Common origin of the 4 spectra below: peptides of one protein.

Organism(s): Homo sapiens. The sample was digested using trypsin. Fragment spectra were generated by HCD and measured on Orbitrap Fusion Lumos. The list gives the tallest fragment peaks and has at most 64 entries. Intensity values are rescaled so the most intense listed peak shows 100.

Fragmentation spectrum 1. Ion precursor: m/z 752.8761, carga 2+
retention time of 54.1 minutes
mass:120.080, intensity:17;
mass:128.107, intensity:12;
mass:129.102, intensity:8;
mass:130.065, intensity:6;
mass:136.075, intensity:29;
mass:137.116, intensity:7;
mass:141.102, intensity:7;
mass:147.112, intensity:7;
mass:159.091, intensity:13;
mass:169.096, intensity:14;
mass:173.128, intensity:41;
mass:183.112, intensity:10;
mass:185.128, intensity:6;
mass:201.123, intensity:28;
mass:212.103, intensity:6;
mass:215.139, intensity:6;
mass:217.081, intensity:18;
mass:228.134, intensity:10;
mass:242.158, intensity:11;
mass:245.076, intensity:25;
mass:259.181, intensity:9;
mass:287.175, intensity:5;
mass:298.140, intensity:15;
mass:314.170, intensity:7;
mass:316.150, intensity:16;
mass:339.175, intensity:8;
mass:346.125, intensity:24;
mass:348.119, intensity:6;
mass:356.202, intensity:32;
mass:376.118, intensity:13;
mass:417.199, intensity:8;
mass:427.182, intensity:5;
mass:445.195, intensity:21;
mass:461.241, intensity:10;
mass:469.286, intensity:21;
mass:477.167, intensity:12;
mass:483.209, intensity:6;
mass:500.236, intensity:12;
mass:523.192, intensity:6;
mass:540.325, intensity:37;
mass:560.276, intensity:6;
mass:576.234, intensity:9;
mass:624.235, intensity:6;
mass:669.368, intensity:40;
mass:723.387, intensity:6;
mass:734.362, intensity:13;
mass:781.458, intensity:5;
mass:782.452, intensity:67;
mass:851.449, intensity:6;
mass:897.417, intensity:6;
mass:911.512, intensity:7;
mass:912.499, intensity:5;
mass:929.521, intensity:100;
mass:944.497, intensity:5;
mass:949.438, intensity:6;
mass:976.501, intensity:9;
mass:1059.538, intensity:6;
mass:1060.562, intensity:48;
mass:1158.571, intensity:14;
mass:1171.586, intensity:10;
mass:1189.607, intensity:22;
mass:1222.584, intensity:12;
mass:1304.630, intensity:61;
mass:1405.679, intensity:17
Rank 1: VTDEMFLEALNSK(+8.01)
Posterior probability: 0.99
Competing matches: none
Peaks accounted for:
- 929.52: y8
- 782.45: y7
- 1304.63: y11
- 1060.56: y9
- 173.13: a2
- 669.37: y6
- 540.33: y5
- 356.20: y3
- 201.12: b2
- 245.08: internal DE
- 346.13: internal TDE
- 1189.61: y10
- 469.29: y4
- 445.20: b4
- 217.08: internal TD
- 1405.68: y12
- 120.08: immonium F
- 316.15: b3
- 298.14: b3-H2O
- 376.12: internal DEM
- 477.17: internal TDEM
- 242.16: y2
- 228.13: internal LN
- 183.11: b2-H2O
- 1171.59: y10-H2O
- 461.24: internal FLEA
- 576.23: b5
- 417.20: a4
- 339.18: y3-NH3
- 314.17: internal LEA
- 911.51: y8-H2O
- 137.12: y1-H2O
- 185.13: internal AL
- 427.18: b4-H2O
- 912.50: y8-NH3

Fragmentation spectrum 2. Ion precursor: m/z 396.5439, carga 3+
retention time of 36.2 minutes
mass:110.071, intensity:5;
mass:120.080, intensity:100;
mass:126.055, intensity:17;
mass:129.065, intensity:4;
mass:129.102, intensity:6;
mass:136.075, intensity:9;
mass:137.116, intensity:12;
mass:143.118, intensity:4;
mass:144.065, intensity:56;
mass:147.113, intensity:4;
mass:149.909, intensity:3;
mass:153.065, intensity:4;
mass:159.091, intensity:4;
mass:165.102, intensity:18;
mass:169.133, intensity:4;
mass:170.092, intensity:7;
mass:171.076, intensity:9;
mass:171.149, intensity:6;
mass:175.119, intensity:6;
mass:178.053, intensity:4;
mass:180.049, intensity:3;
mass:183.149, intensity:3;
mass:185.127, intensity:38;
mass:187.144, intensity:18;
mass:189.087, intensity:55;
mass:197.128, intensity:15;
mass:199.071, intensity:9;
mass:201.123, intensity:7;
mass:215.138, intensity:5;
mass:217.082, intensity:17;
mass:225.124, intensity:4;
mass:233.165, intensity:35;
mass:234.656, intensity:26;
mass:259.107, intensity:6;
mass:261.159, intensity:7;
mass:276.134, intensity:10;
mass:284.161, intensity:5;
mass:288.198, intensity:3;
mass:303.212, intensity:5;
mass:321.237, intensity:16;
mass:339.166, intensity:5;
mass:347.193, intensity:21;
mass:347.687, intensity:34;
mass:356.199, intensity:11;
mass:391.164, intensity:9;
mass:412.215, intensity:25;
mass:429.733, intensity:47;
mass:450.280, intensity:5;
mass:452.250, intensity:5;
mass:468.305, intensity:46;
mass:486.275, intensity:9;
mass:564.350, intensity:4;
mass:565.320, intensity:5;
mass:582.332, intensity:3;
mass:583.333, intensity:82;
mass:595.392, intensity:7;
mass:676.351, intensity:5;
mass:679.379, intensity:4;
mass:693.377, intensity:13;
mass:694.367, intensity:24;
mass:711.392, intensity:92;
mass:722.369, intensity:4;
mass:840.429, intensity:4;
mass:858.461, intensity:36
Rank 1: DTLFQDFK(+8.01)R(+10.01)
Posterior probability: 0.99
Competing matches: none
Peaks accounted for:
- 120.08: immonium F
- 711.39: y5
- 583.33: y4
- 189.09: a2
- 429.73: y6^2+
- 468.31: y3
- 185.13: y1
- 858.46: y6
- 233.17: internal LF-CO
- 347.69: y5-NH3^2+
- 234.66: y3^2+
- 694.37: y5-NH3
- 347.19: y5-H2O^2+
- 187.14: internal TL-CO
- 217.08: b2
- 321.24: y2
- 197.13: internal TL-H2O
- 693.38: y5-H2O
- 356.20: y5^2+
- 276.13: internal FQ
- 199.07: b2-H2O
- 391.16: internal FQD
- 486.28: y7^2+
- 261.16: internal LF
- 565.32: y4-H2O
- 215.14: internal TL

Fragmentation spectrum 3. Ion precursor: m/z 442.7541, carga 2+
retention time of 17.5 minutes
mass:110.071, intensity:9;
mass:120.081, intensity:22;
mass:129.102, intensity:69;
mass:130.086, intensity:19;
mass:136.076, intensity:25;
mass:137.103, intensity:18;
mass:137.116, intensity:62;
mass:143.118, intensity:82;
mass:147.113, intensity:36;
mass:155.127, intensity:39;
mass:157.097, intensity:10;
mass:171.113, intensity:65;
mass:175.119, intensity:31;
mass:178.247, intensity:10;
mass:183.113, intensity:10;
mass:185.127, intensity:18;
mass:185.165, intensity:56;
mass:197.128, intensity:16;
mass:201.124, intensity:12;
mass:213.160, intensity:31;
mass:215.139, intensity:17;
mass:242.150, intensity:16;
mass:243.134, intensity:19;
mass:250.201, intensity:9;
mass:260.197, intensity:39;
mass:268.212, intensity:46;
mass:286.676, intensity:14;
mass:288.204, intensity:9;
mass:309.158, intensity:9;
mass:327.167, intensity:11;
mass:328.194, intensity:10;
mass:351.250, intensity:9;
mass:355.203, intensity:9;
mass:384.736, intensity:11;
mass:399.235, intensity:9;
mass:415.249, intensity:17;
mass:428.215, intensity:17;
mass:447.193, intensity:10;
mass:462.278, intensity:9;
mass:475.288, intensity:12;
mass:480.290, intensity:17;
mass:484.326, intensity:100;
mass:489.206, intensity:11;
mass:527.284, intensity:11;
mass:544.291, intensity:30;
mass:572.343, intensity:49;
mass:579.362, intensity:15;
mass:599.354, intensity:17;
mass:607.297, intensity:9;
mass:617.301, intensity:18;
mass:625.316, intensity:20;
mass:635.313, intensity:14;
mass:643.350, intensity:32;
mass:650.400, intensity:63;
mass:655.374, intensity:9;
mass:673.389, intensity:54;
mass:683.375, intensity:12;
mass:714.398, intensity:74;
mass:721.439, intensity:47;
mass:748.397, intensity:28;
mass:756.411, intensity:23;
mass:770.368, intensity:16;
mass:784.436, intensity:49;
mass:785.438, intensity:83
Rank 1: VAAVEM(+15.99)LK(+8.01)
Posterior probability: 0.99
Competing matches: none
Peaks accounted for:
- 785.44: y7
- 143.12: a2
- 714.40: y6
- 171.11: b2
- 650.40: y6-CH4SO
- 137.12: y1-H2O
- 721.44: y7-CH4SO
- 268.21: y2
- 155.13: y1
- 643.35: y5
- 544.29: y4
- 617.30: b6
- 415.25: y3
- 480.29: y4-CH4SO
- 242.15: b3
- 579.36: y5-CH4SO
- 447.19: internal AVEM(+15.99)
- 250.20: y2-H2O
- 351.25: y3-CH4SO

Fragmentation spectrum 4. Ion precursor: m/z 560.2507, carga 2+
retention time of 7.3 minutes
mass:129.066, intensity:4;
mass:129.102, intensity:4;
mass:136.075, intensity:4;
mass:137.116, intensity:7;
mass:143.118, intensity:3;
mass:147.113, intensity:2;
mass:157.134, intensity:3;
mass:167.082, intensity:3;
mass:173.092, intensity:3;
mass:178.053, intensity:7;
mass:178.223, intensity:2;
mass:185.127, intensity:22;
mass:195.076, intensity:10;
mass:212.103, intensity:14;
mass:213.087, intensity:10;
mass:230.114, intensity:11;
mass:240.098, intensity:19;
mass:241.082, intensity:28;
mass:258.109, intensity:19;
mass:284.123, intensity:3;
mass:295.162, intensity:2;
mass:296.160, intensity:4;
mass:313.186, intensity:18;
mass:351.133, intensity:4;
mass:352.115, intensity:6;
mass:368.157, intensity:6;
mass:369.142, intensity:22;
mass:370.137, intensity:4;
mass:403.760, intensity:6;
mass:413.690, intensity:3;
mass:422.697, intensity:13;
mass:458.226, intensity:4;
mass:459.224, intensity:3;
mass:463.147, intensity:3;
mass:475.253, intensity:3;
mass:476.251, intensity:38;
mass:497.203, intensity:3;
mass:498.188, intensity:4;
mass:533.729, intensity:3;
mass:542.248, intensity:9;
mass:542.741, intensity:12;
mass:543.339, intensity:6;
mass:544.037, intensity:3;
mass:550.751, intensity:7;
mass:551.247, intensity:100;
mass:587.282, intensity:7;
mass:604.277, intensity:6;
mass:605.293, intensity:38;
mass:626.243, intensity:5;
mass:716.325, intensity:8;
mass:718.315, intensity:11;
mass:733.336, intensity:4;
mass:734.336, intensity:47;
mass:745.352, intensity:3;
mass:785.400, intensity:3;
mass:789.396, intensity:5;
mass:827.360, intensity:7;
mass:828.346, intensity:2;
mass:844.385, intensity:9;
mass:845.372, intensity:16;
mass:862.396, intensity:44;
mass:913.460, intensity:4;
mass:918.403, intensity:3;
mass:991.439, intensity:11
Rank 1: QEQEEYQR(+10.01)
Posterior probability: 0.99
Competing matches: none
Peaks accounted for:
- 551.25: parent-H2O^2+
- 734.34: y5
- 862.40: y6
- 605.29: y4
- 476.25: y3
- 241.08: b2-NH3
- 185.13: y1
- 369.14: b3-NH3
- 240.10: b2-H2O
- 258.11: b2
- 313.19: y2
- 845.37: y6-NH3
- 422.70: y6-H2O^2+
- 991.44: y7
- 230.11: a2
- 844.39: y6-H2O
- 716.33: y5-H2O
- 587.28: y4-H2O
- 368.16: b3-H2O
- 626.24: b5-H2O
- 498.19: b4-NH3
- 296.16: y2-NH3
- 136.08: immonium Y
- 459.22: y3-NH3
- 497.20: b4-H2O

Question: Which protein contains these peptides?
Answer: Unconventional myosin-Id (MYO1D, O94832).

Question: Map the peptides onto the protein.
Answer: QEQEEYQR (418-425), VTDEMFLEALNSK (466-478), DTLFQDFKR (525-533), VAAVEMLK (804-811).

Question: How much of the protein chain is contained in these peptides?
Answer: The covered part amounts to 38 of 1006 residues (4%).